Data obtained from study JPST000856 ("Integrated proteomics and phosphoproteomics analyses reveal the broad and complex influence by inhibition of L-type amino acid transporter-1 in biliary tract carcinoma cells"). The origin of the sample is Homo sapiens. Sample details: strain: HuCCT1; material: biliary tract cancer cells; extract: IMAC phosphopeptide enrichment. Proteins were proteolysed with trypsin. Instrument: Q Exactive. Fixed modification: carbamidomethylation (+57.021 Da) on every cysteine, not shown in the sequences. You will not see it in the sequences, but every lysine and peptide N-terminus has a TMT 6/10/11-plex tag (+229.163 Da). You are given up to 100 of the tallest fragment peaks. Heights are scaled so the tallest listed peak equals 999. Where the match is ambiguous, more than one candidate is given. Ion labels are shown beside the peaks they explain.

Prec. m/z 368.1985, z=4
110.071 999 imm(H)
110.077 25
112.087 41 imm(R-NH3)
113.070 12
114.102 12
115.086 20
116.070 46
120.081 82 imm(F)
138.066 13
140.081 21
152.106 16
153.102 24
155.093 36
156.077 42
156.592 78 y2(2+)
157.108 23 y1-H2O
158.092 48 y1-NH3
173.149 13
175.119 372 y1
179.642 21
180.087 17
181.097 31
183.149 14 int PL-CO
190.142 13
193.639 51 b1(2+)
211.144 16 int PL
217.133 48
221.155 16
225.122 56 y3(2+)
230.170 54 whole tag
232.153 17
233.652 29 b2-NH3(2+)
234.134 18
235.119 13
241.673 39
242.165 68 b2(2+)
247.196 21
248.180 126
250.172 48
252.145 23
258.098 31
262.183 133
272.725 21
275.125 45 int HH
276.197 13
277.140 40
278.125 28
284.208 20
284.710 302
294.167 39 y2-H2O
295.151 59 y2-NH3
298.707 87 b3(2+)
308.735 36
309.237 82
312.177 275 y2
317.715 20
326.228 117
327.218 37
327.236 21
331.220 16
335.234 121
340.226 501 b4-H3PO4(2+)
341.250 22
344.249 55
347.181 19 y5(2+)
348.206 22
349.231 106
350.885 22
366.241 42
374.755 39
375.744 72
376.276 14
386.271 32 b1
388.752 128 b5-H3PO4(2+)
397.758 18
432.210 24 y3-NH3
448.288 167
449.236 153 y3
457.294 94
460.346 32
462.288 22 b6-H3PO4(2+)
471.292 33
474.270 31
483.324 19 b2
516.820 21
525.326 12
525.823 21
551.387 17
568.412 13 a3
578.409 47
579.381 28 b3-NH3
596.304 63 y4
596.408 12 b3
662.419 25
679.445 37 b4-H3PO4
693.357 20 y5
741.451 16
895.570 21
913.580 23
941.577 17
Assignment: RPLT[Phospho]PFHHR
Match probability: 99%
Monoisotopic mass: 1468.7656 Da | Mass error: -0.5 ppm | Intensity explained: 56% | Protein match: Mediator of RNA polymerase II transcription subunit 13 (MED13, Q9UHV7) | Location: 471-479 | Taxon: Homo sapiens